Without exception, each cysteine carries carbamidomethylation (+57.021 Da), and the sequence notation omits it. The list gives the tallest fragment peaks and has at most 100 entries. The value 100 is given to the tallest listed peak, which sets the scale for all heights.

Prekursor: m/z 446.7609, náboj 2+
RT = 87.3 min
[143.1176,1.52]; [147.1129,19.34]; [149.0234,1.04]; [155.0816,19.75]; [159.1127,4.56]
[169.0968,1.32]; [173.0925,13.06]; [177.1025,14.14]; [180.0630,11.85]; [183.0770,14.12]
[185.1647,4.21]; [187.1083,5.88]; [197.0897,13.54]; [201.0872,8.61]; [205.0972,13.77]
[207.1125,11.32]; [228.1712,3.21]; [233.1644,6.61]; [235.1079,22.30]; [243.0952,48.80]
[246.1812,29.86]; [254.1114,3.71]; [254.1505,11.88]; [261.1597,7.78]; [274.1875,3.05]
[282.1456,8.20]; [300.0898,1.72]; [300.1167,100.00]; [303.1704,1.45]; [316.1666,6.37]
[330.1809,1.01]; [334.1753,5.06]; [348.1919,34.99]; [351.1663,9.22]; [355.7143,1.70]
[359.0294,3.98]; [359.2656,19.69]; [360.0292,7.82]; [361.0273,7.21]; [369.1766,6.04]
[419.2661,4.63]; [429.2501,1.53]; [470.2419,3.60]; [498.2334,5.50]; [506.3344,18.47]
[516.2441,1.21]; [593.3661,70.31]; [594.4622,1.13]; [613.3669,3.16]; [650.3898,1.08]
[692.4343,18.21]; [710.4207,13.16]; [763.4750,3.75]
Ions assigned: y1 +K 147.1129 | y2 +V 246.1812 | y3 +L 359.2656 | y4 +F 506.3344 | y5 +S 593.3661 | y6 +V 692.4343 | y7 +A 763.4750 | b2 +EA 201.0872 | y2-18 228.1712 | b2-18 183.0770 | b3-18 282.1456 | b4-18 369.1766 | b5-18 516.2441 | a2 173.0925 | int VSF-18 316.1666 | int SFL-18 330.1809 | int VSF 334.1753 | int SFL 348.1919
Candidate: EAVSFLVK
Confidence: very strong, 99%
Other contenders: none
Molecular formula: C42H69N9O12 | Mass error: +0.8 ppm | Bonds covered: 7 of 7

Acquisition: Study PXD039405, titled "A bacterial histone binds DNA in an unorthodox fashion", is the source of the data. Experimental condition: organism: Bdellovibrio bacteriovorus; material: cells; extract: whole cell extract; method: Q Exactive, HCD, 120 min gradient. Cleaved with trypsin. These are HCD spectra.